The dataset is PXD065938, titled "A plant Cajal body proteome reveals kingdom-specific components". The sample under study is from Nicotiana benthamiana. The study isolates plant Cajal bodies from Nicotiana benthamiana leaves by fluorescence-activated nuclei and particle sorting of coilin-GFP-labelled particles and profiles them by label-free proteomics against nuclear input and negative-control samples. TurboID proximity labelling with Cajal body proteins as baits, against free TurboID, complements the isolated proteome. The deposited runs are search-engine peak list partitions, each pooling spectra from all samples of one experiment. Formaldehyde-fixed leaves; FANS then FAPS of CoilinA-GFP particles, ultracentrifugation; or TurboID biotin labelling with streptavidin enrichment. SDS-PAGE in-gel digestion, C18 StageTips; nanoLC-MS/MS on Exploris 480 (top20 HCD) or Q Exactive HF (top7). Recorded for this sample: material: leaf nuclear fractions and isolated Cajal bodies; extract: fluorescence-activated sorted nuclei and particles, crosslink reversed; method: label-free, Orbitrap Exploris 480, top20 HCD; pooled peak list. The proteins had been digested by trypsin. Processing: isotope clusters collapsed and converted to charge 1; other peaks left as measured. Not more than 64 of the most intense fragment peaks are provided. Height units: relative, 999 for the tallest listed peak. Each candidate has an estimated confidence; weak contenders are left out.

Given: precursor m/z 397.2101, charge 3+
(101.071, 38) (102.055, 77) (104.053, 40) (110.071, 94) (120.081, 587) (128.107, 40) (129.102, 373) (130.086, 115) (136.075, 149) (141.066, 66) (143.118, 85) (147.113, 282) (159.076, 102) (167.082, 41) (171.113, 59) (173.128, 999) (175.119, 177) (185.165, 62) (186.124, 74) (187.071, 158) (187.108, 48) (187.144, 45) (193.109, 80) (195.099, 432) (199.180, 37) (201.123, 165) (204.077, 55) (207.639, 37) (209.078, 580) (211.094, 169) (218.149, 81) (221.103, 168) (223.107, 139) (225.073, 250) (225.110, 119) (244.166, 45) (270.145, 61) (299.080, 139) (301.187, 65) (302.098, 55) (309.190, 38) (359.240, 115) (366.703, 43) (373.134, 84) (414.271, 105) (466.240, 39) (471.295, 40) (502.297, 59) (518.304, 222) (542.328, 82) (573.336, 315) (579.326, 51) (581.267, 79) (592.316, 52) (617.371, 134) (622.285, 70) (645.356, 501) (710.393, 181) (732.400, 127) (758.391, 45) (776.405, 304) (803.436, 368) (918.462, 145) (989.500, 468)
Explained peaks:
ion	m/z
y1 +K	147.113
y4 +SQR	518.304
y5 +V	617.371
y5++	309.190
y6 +D	732.400
y6++	366.703
y7 +A	803.436
y8 +D	918.462
y9 +A	989.500
b2 +SI	201.123
y1-H2O	129.102
y1-NH3	130.086
a2	173.128
a3	244.166
int DAD	302.098
int ADAD	373.134
imm(Q)	101.071
Peptide matches:
  SIADADVSQRK, 99%
Chemical formula: C48H84N16O19
Precursor error: -1.2 ppm
Matched intensity: 37%
Bond coverage: 7 of 10
Measured neutral mass: 1188.608 Da
Residues whose order the peaks leave open: S1-I2, S8-R10